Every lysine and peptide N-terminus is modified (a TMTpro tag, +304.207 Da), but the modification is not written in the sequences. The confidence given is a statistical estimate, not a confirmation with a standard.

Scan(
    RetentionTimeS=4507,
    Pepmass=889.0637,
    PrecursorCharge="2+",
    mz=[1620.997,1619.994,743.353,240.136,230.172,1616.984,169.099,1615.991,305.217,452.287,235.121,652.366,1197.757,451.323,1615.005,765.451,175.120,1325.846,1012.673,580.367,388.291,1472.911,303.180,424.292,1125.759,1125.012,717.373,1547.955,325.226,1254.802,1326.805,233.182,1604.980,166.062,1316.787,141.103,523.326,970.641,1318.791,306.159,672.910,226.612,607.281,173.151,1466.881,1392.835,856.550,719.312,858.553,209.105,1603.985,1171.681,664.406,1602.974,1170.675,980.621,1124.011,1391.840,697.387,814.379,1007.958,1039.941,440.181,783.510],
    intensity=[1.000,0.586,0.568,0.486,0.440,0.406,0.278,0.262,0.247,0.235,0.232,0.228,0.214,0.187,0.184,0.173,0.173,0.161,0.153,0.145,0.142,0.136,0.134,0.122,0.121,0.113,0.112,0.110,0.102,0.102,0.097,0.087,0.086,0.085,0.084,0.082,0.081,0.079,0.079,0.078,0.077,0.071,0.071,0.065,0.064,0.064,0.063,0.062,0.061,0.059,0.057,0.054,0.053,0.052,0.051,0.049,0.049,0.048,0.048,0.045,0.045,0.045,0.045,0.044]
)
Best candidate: FAELKEK 0.99
Mods: only the fixed ones; Theoretical neutral mass: 1776.0967 Da; Error: +9.1 ppm; Bond coverage: 6 of 6; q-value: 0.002; Observed mass: 1776.113 Da; Order not fixed by the main ion series: none
What each peak is: {"intact tag": 305.22, "a1": 424.29, "y1": 451.32, "b1": 452.29, "b2": 523.33, "y2": 580.37, "b3": 652.37, "b4": 765.45, "y3": 1012.67, "y4": 1125.76, "b5": 1197.76, "y5": 1254.80, "y6": 1325.85, "b6": 1326.81}

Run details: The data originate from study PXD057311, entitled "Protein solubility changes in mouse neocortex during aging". The sample is from Mus musculus. Sample conditions: run type: fraction series; material: neocortex; fraction: basic pH fraction 20. The peptides come from proteins digested with trypsin. Precursors were fragmented using HCD; instrument: Orbitrap Exploris 480.